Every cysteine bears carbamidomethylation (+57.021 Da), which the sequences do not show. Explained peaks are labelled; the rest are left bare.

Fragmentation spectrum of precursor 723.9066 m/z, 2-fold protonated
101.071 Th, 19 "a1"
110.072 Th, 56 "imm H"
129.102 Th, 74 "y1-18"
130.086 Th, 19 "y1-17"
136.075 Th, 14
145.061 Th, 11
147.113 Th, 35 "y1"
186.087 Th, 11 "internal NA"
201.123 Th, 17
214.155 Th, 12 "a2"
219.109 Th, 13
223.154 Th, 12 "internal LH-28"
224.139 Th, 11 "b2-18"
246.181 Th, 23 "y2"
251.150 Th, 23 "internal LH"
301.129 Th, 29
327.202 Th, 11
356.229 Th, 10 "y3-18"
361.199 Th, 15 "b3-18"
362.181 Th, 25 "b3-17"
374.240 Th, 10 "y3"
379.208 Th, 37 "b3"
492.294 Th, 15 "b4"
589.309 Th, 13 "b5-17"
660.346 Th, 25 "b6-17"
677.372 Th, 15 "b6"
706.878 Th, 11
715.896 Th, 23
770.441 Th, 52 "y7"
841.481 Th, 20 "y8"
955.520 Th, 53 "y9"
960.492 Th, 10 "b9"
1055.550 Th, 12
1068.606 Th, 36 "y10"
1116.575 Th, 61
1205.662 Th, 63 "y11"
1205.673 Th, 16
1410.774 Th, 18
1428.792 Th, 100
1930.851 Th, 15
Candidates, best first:
* QLHLNAPEGIQVK [99%]
PTMs: none
Monoisotopic mass: 1445.7991 Da
Precursor mass error: -0.3 ppm
Share of listed intensity explained: 66%
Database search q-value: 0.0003
Organism: Nematostella vectensis
Measured neutral mass: 1445.799 Da

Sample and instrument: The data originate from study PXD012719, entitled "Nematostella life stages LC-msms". The origin of the sample is Nematostella vectensis. Protease used: trypsin. Measurements were performed with Q Exactive as the instrument. The software merged each recognised isotope cluster into one peak at charge 1.